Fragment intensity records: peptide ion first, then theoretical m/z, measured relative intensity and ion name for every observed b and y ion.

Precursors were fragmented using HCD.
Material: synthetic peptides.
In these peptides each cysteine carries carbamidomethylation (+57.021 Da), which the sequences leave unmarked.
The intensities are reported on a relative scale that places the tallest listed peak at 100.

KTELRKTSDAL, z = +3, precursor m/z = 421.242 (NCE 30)
132.1019 100 y1
203.1390 20 y2
230.1499 4 b2
359.1925 4 b3
429.2638 3 b7(2+)
452.2665 16 y8(2+)
472.7798 15 b8(2+)
516.7878 5 y9(2+)
530.2933 29 b9(2+)
565.8118 72 b10(2+)
567.3117 55 y10(2+)
628.3777 4 b5
790.4418 2 y7

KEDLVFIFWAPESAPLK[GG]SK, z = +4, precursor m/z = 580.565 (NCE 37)
147.1128 5 y1
187.0895 5 b3(2+)
197.1271 2 y4(3+)
234.1448 14 y2
258.1448 5 b2
343.7134 40 y5(2+)
373.1718 13 b3
476.2827 43 y3
486.2558 16 b4
535.7957 37 y9(2+)
571.3142 4 y10(2+)
585.3243 41 b5
589.3668 20 y4
686.4196 100 y5
732.3926 65 b6
757.4567 13 y6
844.4887 40 y7
845.4767 48 b7
973.5313 16 y8
992.5452 18 b8
1070.5841 39 y9
1141.6212 11 y10
1178.6245 3 b9
1249.6616 5 b10

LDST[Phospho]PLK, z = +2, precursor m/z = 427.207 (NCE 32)
147.1128 25 y1
229.1183 37 b2
260.1969 12 y2
357.2496 100 y3
625.2957 34 y5
740.3226 85 y6

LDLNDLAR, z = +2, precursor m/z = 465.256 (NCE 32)
175.1190 18 y1
229.1183 46 b2
246.1561 14 y2
342.2024 4 b3
351.2007 3 y6(2+)
359.2401 38 y3
456.2453 2 b4
474.2671 34 y4
571.2722 14 b5
588.3100 78 y5
684.3563 6 b6
701.3940 100 y6
816.4210 84 y7

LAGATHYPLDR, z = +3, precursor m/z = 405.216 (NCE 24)
175.1190 10 y1
185.1284 16 b2
242.1499 1 b3
250.6450 3 y4(2+)
276.1505 1 b6(2+)
332.1767 1 y5(2+)
400.7061 19 y6(2+)
403.2299 2 y3
451.2299 14 y7(2+)
486.7485 5 y8(2+)
500.2827 48 y4
515.2593 95 y9(2+)
550.7778 100 y10(2+)
663.3461 25 y5
800.4050 7 y6
901.4526 1 y7